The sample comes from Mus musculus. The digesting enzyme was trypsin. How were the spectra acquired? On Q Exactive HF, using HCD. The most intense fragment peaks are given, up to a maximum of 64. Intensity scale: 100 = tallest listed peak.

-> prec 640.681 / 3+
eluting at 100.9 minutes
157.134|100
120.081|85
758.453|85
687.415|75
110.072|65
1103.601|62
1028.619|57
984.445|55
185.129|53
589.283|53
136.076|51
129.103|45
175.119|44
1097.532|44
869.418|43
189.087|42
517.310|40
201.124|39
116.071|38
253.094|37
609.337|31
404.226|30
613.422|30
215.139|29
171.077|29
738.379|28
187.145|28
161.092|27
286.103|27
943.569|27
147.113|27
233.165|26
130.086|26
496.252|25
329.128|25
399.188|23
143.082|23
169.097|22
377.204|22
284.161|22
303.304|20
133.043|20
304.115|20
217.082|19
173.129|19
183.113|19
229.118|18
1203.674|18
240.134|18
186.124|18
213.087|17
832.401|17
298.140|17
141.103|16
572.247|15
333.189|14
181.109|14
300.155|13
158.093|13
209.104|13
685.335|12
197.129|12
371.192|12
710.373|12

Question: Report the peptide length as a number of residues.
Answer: 18 residues.

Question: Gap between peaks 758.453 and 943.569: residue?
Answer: The match is lysine (K) with carbamidomethylation: gap 185.116, residue mass 185.116.

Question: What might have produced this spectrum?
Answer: STLTDSLVC[Carbamidomethyl]K[Carbamidomethyl]AGIIASAR (90%)

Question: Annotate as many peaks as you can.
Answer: 133.04 is imm(C(cam)); 158.09 is y1-NH3; 161.09 is a2; 171.08 is b2-H2O; 175.12 is y1; 189.09 is b2; 284.16 is b3-H2O; 286.10 is int. TDS-H2O; 304.12 is int. TDS; 333.19 is y3; 404.23 is y4; 517.31 is y5; 687.42 is y7; 758.45 is y8; 943.57 is y9; 1103.60 is y10

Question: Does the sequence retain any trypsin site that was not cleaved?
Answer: No missed sites.

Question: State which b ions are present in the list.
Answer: b2.

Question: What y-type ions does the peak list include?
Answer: y1, y3, y4, y5, y7, y8, y9 and y10.

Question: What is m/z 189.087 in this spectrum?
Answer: The peak at m/z 189.087 is assigned to b2, which represents the first 2 residues (ST), charge 1+.